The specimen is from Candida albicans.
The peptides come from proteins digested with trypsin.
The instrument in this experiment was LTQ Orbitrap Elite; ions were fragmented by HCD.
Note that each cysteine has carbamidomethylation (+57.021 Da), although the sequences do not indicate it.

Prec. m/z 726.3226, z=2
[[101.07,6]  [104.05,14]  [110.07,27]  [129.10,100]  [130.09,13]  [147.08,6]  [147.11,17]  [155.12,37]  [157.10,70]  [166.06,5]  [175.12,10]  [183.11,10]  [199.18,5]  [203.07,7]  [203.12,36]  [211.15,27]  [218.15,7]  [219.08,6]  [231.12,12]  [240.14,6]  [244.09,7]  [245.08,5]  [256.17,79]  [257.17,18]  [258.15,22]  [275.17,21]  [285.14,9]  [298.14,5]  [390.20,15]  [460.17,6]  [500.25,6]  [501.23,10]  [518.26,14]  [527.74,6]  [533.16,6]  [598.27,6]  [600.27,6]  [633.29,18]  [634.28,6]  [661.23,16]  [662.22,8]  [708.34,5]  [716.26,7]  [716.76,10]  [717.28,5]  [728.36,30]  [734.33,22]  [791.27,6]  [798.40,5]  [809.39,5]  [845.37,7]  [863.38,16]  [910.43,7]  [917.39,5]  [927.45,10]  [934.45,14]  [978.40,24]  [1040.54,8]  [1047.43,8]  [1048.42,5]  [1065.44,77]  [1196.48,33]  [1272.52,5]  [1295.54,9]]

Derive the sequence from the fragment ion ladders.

Neutral mass 1450.631 Da (precursor m/z 726.3226, 2+).

From the C-terminus, the y series, with water plus one proton (19.018) as its origin:
y1 147.11: +128.09 = K
y2 275.17: +128.06 = Q
y3 390.20: +115.03 = D
y4 518.26: +128.06 = Q
y5 633.29: +115.03 = D
y6 734.33: +101.04 = T
y7 863.38: +129.05 = E
y8 978.40: +115.02 = D
y9 1065.44: +87.04 = S
y10 1196.48: +131.04 = M
y11 1295.54: +99.06 = V
Going from the last y ion to the whole peptide (MH+): 156.10 = a gap (could be R, or G + V, in either order)

Take a proton (1.007) as the start and read the b series from the N-terminus:
b 157.10: +156.09 = a gap (could be R, or G + V, in either order)
b 256.17: +99.07 = V

These steps get as far as [156.09]VMSDETDQDQK, leaving the gaps open.

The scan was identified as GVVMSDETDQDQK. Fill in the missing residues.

156.09 Da is GV, whose residues add up to 156.090.
The peptide's calculated mass is 1450.625 Da.

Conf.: 99%
Peaks accounted for: imm(Q) (101.07) | imm(M) (104.05) | a2 (129.10) | y1-17 (130.09) | y1 (147.11) | b2 (157.10) | SD internal (203.07) | VM-28 internal (203.12) | MS internal (219.08) | VM internal (231.12) | DQ internal (244.09) | DE internal (245.08) | b3 (256.17) | y2-17 (258.15) | y2 (275.17) | y3 (390.20) | y4-18 (500.25) | y4-17 (501.23) | y4 (518.26) | y5 (633.29) | y6 (734.33) | y7-18 (845.37) | y7 (863.38) | y8 (978.40) | y9-18 (1047.43) | y9-17 (1048.42) | y9 (1065.44) | y10 (1196.48) | y11 (1295.54)